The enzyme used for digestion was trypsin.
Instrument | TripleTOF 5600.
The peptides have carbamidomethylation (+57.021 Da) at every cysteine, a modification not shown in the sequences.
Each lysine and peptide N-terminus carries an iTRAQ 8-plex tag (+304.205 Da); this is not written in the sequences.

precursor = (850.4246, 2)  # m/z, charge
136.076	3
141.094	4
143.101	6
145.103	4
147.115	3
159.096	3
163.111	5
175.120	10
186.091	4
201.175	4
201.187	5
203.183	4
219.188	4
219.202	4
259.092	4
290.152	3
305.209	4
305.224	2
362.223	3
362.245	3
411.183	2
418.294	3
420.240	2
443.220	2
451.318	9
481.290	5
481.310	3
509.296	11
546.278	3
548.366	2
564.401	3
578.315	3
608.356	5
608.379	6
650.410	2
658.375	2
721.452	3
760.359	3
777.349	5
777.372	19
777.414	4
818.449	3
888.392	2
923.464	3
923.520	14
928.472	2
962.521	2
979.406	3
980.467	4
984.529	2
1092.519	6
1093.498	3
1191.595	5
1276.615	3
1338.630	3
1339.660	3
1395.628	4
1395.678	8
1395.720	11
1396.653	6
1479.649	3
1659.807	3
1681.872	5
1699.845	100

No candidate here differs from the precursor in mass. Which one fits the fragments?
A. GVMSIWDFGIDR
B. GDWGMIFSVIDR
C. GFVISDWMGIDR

C

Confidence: 99%
Fragment ions: 777.372 is y6 | 923.520 is b6 | 509.296 is b2 | 175.120 is y1 | 608.379 is b3 | 1092.519 is y9 | 1191.595 is y10 | 481.310 is a2 | 290.152 is y2 | 721.452 is b4 | 362.245 is b1 | 760.359 is y6-NH3 | 979.406 is y8 | 1338.630 is y11 | 443.220 is y4-NH3